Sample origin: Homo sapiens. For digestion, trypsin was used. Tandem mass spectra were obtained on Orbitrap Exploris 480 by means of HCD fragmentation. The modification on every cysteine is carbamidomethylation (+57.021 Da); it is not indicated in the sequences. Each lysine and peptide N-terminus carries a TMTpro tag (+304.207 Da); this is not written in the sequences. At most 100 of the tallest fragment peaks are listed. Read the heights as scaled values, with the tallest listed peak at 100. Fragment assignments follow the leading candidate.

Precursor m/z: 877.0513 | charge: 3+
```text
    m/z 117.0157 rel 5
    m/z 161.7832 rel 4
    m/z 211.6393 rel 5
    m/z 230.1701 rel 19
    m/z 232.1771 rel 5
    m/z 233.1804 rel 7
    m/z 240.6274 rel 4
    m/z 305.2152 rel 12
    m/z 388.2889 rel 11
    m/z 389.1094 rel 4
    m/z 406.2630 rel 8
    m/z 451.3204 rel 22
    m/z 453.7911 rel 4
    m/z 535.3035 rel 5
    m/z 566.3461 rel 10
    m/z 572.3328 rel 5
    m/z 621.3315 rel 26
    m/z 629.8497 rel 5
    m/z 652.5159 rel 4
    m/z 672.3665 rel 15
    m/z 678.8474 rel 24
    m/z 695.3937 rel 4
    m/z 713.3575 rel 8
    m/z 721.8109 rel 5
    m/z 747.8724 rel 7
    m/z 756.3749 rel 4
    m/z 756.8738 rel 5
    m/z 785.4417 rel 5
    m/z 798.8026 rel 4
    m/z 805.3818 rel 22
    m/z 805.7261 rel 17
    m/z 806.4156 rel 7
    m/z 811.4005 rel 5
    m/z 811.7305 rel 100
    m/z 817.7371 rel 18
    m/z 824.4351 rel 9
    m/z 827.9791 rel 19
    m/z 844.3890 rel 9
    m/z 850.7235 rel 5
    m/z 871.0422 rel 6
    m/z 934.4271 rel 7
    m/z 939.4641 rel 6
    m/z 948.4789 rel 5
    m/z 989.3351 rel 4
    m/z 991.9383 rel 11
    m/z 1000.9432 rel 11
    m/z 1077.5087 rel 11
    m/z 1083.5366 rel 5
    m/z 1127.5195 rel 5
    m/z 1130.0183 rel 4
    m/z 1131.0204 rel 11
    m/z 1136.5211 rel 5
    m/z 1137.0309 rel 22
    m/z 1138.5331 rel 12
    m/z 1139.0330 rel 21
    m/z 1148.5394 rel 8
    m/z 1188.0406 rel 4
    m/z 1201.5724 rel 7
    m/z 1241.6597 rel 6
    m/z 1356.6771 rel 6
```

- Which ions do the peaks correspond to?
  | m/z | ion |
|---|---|
| 451.32 | y1 |
| 566.35 | y2 |
| 695.39 | y3 |
| 824.44 | y4 |
| 939.46 | y5 |
| 406.26 | b1 |
| 672.37 | b3 |
| 785.44 | b4 |
| 535.30 | b6^2 |
| 1241.66 | b8 |
| 621.33 | b8^2 |
| 1356.68 | b9 |
| 678.85 | b9^2 |
| 806.42 | y4-H2O |
| 713.36 | b10-H3PO4^2 |
| 844.39 | precursor-H3PO4^3 |
| 871.04 | precursor-H2O^3 |
| 305.22 | tag ion |

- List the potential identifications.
  THELRQGDDS[Phospho]S[Phospho]DEEDK
ID confidence: almost certain

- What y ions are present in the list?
  y1, y2, y3, y4 and y5.

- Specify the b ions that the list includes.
  b1, b3, b4, b6, b8 and b9.

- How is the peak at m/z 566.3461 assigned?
  The signal at m/z 566.3461 is annotated y2: the last 2 residues (DK), charge 1+.